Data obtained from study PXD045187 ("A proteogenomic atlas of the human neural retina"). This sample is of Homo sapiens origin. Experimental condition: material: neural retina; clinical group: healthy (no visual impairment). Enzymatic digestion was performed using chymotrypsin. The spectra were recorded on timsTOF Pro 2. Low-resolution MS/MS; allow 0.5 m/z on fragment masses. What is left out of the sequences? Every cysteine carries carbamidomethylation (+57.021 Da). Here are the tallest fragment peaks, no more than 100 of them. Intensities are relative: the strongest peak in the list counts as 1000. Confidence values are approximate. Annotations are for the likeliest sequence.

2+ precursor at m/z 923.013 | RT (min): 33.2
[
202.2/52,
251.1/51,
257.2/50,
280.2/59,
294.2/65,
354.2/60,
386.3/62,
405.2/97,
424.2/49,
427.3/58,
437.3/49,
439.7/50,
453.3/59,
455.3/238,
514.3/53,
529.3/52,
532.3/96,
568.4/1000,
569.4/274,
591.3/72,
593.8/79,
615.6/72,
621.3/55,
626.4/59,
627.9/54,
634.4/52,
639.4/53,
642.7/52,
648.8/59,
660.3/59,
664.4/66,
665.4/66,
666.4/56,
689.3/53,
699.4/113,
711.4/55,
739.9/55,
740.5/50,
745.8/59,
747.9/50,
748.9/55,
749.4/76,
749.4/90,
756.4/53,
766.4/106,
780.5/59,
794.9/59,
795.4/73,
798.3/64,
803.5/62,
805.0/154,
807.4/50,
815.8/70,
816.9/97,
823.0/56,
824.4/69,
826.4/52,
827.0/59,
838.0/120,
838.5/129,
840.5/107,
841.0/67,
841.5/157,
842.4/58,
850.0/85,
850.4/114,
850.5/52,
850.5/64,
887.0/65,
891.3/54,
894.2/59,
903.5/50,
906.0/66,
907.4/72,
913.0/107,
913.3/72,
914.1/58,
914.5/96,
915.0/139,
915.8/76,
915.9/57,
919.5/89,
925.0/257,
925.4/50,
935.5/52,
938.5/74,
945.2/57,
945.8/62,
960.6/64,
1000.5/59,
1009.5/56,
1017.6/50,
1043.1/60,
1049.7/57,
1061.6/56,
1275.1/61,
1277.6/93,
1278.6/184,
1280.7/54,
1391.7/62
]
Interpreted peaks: y6 (639.4), y8 +GK (824.4), y9 +N (938.5), y12 +PEL (1277.6), y16++ (838.0), b5 (455.3), b6 +I (568.4), b7 +P (665.4), b16++ (805.0), b17++ +A (840.5), y6-H2O (621.3), y7-H2O (749.4), y8-NH3 (807.4), b5-H2O (437.3), b11-NH3 (1061.6), a5 (427.3), a8 (766.4), b6 M+1 (569.4)
Rank 1: AVGKVIPELNGKLTGMAF [very strong]
Share of listed intensity explained: 32%
Backbone bonds with an ion: 9 of 17
Specificity: one end was not made by the enzyme